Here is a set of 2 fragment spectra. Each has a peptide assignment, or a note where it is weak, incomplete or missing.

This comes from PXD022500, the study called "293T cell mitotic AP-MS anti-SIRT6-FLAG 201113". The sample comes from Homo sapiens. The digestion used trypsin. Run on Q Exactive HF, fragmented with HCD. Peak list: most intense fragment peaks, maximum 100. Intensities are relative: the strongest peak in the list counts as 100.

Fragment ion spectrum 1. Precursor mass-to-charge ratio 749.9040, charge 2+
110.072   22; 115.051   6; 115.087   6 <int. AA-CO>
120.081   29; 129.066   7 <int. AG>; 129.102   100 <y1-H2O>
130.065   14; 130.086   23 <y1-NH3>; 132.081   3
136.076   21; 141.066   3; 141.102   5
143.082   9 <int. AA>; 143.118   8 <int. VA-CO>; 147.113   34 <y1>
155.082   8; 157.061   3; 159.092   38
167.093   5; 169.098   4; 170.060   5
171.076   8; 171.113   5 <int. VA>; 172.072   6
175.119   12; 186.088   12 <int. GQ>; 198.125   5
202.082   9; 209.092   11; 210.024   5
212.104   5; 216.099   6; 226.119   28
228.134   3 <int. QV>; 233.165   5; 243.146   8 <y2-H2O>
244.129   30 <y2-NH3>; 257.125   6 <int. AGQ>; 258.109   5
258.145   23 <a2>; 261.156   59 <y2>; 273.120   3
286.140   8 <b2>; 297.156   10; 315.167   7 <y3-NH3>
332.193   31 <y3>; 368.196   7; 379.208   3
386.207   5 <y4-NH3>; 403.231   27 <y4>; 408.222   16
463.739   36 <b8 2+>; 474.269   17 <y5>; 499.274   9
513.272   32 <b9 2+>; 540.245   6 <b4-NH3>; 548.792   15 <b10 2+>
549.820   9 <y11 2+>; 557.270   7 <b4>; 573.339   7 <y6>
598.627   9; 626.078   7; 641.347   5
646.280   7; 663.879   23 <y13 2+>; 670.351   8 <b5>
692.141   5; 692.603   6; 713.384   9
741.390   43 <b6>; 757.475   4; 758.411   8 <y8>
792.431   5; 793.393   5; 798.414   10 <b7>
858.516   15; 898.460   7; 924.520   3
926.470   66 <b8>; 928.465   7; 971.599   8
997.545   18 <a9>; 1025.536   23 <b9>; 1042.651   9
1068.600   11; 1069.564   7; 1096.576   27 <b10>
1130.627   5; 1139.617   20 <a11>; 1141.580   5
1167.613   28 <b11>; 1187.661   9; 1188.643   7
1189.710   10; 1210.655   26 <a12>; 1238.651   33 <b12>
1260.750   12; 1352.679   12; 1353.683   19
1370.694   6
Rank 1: [Carbamidomethyl]-DLDRIAGQVAAANK, tentative / D[Carbamidomethyl]LDRIAGQVAAANK, speculative
The fragments leave the site open.

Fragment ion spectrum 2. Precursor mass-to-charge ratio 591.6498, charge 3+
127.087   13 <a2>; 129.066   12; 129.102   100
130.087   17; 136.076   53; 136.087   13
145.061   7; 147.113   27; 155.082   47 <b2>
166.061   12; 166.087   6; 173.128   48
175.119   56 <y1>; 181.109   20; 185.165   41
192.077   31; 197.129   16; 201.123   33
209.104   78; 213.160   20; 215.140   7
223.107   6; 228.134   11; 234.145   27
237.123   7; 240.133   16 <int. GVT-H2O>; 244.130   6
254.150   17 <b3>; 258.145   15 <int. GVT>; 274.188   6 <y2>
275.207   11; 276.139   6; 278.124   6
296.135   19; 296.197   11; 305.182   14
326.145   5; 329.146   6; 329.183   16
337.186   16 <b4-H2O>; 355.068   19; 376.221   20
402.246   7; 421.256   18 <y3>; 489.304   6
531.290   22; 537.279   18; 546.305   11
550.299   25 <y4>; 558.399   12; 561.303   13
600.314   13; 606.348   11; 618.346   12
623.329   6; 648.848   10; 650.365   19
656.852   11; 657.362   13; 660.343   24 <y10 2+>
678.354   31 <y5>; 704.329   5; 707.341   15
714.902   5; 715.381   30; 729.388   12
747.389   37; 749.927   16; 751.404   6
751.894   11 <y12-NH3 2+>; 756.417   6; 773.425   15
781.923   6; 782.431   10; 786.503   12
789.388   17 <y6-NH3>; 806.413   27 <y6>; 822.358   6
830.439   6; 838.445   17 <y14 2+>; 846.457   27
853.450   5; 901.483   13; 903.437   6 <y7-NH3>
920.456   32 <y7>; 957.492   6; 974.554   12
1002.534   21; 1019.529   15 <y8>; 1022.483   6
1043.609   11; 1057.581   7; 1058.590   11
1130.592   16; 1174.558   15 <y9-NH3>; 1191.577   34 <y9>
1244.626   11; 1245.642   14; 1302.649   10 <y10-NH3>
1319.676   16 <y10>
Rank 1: PGVTVKD[Carbamidomethyl]VNQQEFVR, fair / PGVTVK[Carbamidomethyl]DVNQQEFVR, speculative
The fragments leave the site open.